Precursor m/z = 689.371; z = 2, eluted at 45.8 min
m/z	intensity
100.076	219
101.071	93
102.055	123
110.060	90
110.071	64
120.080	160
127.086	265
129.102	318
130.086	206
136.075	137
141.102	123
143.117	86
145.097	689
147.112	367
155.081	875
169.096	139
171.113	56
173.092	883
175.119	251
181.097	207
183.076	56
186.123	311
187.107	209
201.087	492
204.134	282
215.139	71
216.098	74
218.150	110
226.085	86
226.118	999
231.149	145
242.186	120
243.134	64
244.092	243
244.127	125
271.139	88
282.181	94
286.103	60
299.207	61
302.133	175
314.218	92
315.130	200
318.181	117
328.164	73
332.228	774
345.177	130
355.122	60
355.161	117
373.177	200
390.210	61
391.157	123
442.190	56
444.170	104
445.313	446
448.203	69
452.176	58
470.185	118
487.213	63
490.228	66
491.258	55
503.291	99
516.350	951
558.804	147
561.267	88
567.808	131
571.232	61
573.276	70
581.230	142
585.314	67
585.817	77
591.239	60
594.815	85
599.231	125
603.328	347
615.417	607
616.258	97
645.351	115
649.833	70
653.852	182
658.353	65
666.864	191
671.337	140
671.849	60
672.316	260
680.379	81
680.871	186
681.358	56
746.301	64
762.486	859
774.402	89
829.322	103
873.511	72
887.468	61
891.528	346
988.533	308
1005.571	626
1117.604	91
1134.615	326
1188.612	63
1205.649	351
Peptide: TAAENEFVALK[Carbamidomethyl]K
ID confidence: 65%
Alternative assignments: TAAENEFVALKK[Carbamidomethyl] (10%)
Ions assigned (top candidate):
b3-H2O 226.118
y4 516.350
b2 173.092
b2-H2O 155.081
y6 762.486
y2 332.228
a2 145.097
y8 1005.571
y5 615.417
int. AE 201.087
y3 445.313
y1 147.112
y10 1205.649
y10++ 603.328
y7 891.528
y9 1134.615
y1-H2O 129.102
int. EN 244.092
y1-NH3 130.086
int. AEN 315.130
Imm-F 120.080
y9-H2O++ 558.804
y9++ 567.808
b3 244.127
b6-NH3 599.231
Imm-E 102.055
b5-NH3 470.185
b4-H2O 355.161
int. FVA 318.181
int. AENE 444.170
y8++ 503.291
b6 616.258
y2-H2O 314.218
int. VA-CO 143.117
y10-NH3++ 594.815
int. EN-CO 216.098
y7-H2O 873.511
int. NEFV 490.228
b7-NH3 746.301
b5 487.213
int. LK[Carbamidomethyl] 299.207
int. VA 171.113
int. AE-H2O 183.076

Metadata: Origin (species): Homo sapiens. Digestion: trypsin. Note that the data were acquired on Q Exactive with HCD fragmentation.